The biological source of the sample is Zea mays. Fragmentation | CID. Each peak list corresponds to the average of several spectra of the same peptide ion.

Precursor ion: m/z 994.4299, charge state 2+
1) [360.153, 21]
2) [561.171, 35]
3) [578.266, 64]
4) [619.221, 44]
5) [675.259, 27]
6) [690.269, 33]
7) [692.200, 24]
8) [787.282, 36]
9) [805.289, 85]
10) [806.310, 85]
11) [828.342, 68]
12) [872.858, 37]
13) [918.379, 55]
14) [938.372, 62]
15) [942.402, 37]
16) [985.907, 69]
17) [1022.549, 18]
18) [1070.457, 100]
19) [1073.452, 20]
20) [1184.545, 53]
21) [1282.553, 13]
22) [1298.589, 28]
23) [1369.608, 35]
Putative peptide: IMDGSN(deam)ADIGANSYHMYK
How sure: 90%
Chemical formula: C84H126N22O30S2 | Intensity explained: 64% | Cleavages seen: 8 of 17 | Taxon: Zea mays | Residues whose order the peaks leave open: I1-D3, G4-N6, G10-A11, S13-Y14, H15-K18
Matched peaks: 360.15 = b3 | 578.27 = y4 | 619.22 = b6 | 690.27 = b7 | 787.28 = b8-H2O | 805.29 = b8 | 828.34 = y6 | 918.38 = b9 | 942.40 = y7 | 985.91 = p-NH3++ | 1070.46 = y9 | 1298.59 = y11 | 1369.61 = y12